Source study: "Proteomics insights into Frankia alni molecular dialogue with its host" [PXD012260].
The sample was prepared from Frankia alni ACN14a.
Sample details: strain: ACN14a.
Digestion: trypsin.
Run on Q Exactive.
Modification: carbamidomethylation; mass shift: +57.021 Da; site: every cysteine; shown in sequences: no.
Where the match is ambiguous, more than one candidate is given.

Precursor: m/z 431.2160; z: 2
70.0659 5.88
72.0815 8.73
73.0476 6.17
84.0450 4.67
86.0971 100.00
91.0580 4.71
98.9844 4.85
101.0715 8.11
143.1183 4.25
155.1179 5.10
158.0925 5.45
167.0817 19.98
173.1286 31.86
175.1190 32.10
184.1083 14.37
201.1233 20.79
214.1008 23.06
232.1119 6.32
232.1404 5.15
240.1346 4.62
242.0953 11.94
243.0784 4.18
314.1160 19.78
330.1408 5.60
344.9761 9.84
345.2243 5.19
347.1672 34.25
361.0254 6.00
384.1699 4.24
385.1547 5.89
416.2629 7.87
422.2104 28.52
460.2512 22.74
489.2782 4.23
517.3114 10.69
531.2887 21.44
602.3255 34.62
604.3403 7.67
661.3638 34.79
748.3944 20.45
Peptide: QMAAIGDR
Certainty: 0.99
Precursor error: +0.0 ppm | Share of listed intensity explained: 57% | Bond coverage: 5 of 7 | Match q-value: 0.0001 | Species: Frankia alni | Measured neutral mass: 860.417 Da | Order not fixed by the main ion series: Q1-M2, G6-D7
Fragment matches: immonium Q-NH3 at 84.05 | immonium L/I at 86.10 | a1 at 101.07 | y1-NH3 at 158.09 | y1 at 175.12 | a2 at 232.11 | b2-H2O at 242.10 | b2-NH3 at 243.08 | b3-NH3 at 314.12 | y3-NH3 at 330.14 | y3 at 347.17 | b4-H2O at 384.17 | b4-NH3 at 385.15 | parent-H2O^2+ at 422.21 | y4 at 460.25 | y5 at 531.29 | y6 at 602.33
Probably mixed in: LSGSTALGR (2+, m/z 431.24): b2 at 201.12 | y2 at 232.14 | y3 at 345.22 | y4 at 416.26 | y5 at 517.31 | y6 at 604.34 | y7 at 661.36 | y8 at 748.39